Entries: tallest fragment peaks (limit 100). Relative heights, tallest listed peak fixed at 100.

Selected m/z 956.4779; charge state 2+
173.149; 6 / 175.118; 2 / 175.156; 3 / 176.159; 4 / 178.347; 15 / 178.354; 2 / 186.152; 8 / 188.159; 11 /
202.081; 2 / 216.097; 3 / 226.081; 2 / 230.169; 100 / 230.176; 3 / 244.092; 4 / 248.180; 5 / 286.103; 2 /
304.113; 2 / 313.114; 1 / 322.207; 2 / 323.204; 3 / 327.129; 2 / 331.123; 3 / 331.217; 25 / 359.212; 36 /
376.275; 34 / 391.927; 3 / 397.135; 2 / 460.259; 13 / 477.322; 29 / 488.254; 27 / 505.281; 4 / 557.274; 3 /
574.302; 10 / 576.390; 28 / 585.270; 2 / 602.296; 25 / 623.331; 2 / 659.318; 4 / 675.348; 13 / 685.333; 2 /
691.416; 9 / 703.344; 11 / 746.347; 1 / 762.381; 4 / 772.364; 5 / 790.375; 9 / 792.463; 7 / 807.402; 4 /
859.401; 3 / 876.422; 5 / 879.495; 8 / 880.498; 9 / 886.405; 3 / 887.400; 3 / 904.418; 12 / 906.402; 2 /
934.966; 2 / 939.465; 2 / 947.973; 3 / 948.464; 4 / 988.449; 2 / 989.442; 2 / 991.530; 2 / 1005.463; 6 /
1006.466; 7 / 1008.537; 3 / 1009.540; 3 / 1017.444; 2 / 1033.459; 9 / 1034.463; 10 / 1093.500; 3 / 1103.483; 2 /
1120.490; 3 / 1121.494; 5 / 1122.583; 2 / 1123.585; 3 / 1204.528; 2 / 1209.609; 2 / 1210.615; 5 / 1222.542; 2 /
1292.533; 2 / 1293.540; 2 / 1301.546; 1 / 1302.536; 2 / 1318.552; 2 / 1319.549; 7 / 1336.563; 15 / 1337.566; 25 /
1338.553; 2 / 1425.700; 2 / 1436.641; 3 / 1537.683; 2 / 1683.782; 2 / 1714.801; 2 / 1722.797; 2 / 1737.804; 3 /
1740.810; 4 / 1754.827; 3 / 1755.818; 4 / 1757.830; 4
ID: (tmt)-EENTSNESTDVTK(tmt)
How sure: confident
Lower-ranked matches: none close
Molecular formula: C72[13C]8H132N18[15N]2O33; Mass error: -3.3 ppm; Stretches of unproven order: none
Annotation: {"int. SN": 202.081, "int. NT": 216.097, "int. EN-H2O": 226.081, "intact tag": 230.169, "int. EN": 244.092, "int. STD-H2O": 286.103, "int. STD": 304.113, "int. SNE-H2O": 313.114, "int. SNE": 331.123, "a1": 331.217, "b1": 359.212, "y1": 376.275, "a2": 460.259, "y2": 477.322, "b2": 488.254, "a3": 574.302, "y3": 576.390, "b3-NH3": 585.270, "b3": 602.296, "a4": 675.348, "b4-H2O": 685.333, "y4": 691.416, "b4": 703.344, "a5": 762.381, "b5-H2O": 772.364, "b5": 790.375, "y5": 792.463, "a6": 876.422, "y6": 879.495, "y6 13C": 880.498, "b6-H2O": 886.405, "b6": 904.418, "precursor-NH3^2": 947.973, "a7": 1005.463, "a7 13C": 1006.466, "y7": 1008.537, "y7 13C": 1009.540, "b7": 1033.459, "b7 13C": 1034.463, "b8": 1120.490, "y8": 1122.583, "y9": 1209.609, "b10-H2O": 1318.552, "b10-NH3": 1319.549, "b10": 1336.563}

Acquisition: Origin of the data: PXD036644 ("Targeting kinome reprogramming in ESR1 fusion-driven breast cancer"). Species listed for the study: Homo sapiens and Mus musculus. Conditions of this sample: material: patient-derived xenograft tumor; clinical group: ER-positive breast cancer; fraction: 04. Cleaved with trypsin. The mass spectrometer used was LTQ Orbitrap, with HCD as the fragmentation method.